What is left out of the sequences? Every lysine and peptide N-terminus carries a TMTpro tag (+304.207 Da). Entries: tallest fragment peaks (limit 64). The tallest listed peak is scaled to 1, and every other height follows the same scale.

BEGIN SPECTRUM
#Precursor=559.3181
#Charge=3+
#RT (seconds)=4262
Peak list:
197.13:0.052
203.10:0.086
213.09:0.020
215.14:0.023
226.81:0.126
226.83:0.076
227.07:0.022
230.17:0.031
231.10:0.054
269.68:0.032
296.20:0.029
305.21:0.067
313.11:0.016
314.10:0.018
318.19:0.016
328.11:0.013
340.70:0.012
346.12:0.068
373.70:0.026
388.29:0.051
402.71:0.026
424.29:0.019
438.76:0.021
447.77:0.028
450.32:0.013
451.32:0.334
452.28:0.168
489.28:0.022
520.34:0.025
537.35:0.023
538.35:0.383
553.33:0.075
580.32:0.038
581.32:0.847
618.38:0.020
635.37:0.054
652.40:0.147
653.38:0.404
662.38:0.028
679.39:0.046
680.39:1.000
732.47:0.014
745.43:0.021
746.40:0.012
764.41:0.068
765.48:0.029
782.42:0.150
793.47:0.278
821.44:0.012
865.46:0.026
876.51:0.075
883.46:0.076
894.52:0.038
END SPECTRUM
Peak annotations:
* 197.13 = int(LT-18)
* 203.10 = int(TE-28)
* 213.09 = int(TE-18)
* 215.14 = int(LT)
* 231.10 = int(TE)
* 269.68 = y2^2+
* 305.21 = intact tag
* 318.19 = y3-18^2+
* 328.11 = int(TED-18)
* 346.12 = int(TED)
* 424.29 = a1
* 451.32 = y1
* 452.28 = b1
* 520.34 = y2-18
* 538.35 = y2
* 553.33 = a2
* 581.32 = b2
* 635.37 = y3-18
* 652.40 = a3
* 653.38 = y3
* 662.38 = b3-18
* 680.39 = b3
* 764.41 = y4-18
* 765.48 = a4
* 782.42 = y4
* 793.47 = b4
* 865.46 = y5-18
* 876.51 = b5-18
* 883.46 = y5
* 894.52 = b5
Matches:
* FEVLTEDSK [high, 99%]
Formula: C63[13C]14H124N12[15N]4O24 | Monoisotopic mass: 1674.9325 Da | Precursor error: -0.0 ppm | Matched intensity: 87% | Cleavages seen: 8 of 8 | Source protein: Ribosomal RNA small subunit methyltransferase E (Bd3271, Q6MI96) | Protein's organism: Bdellovibrio bacteriovorus | Precursor neutral mass: 1674.932 Da | Order not fixed by the main ion series: none

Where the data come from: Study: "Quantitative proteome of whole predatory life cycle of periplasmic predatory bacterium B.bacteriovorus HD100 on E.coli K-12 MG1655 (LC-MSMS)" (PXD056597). Source organism: Bdellovibrio bacteriovorus HD100. Recorded for this sample: strain: HD100 and K-12 MG1655; material: cell pellet; genotype: wild type; medium: Ca/HEPES buffer. The proteins had been digested by trypsin. Source instrument: Orbitrap Fusion Lumos.